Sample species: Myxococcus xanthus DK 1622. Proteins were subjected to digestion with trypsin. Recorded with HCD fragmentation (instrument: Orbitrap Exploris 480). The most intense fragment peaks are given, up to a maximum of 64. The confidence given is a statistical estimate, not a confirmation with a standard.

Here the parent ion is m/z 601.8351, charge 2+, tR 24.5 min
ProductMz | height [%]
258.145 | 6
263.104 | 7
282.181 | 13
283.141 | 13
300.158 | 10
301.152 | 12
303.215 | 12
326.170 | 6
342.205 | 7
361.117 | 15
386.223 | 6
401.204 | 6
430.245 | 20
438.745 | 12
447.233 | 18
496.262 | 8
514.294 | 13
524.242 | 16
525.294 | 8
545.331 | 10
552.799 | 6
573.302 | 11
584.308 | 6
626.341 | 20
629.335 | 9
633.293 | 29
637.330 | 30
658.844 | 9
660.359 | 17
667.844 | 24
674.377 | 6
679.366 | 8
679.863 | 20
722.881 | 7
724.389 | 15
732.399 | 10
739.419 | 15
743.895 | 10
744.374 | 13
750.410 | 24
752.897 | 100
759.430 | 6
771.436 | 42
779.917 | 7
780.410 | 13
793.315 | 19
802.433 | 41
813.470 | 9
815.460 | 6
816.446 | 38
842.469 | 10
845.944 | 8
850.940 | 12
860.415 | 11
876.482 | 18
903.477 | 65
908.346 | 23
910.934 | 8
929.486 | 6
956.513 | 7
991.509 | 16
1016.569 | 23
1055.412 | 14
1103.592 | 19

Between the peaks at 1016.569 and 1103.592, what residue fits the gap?
Observed difference: 87.023. Matching residue: serine (S). Residue mass: 87.032.

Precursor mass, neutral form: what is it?
That works out to 1201.656 Da: (m/z − 1.00728) × 2.

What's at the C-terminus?
It is lysine (K).

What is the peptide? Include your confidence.
VSLSGVDGLEVK [0.99]

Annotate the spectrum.
282.181: b3-H2O | 525.294: b6-H2O | 545.331: y5 | 660.359: y6 | 759.430: y7 | 816.446: y8 | 903.477: y9 | 1016.569: y10 | 1103.592: y11
Probable co-eluting peptide: NSVGLETLDHLTHNVR [z=3] - 301.152: b3 | 626.341: y5 | 739.419: y6 | 876.482: y7 | 991.509: y8